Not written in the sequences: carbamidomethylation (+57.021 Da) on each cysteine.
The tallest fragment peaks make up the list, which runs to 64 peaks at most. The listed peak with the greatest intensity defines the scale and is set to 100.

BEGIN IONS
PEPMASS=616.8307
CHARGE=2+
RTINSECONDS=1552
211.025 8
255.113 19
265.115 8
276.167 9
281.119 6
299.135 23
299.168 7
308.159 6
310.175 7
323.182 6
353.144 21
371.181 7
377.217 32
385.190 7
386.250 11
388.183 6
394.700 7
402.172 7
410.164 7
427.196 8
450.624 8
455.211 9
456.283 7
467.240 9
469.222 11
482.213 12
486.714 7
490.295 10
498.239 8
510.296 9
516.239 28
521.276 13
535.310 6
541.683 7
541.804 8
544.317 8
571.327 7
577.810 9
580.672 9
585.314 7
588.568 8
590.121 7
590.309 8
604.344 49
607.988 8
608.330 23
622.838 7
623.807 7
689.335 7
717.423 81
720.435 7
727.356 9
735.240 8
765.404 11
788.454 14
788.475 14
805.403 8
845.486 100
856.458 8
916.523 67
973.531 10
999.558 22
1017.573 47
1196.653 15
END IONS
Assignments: y2 +TR at 276.167, y3 +T at 377.217, y4 +I at 490.295, y5 +N at 604.344, y6 +I at 717.423, y7 +A at 788.454, y8 +G at 845.486, y9 +A at 916.523, y10 +T at 1017.573, b4 at 388.183, b6 +GA at 516.239, b9 +INI at 856.458, y10-H2O at 999.558, b3-H2O at 299.135, b5-H2O at 427.196, b6-H2O at 498.239, precursor-NH3++ at 608.330
Call: NTTAGAINITTR
Probability correct: 0.99
Could also be: none found
Modified residues: none
Calculated monoisotopic mass: 1231.6521 Da
Explained intensity: 56%
Protein match: TonB-dependent receptor (CCNA_00185, A0A0H3C662)
Residues: 191-202
Measured neutral mass: 1231.647 Da
Residues the ladder does not order: N1-T2, T11-R12

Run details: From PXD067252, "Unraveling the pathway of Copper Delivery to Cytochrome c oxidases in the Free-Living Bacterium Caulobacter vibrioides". The sample derives from Caulobacter vibrioides NA1000. Conditions of this sample: strain: NA1000; material: whole cells. Proteolysis: trypsin. What were the spectra measured on? timsTOF Pro.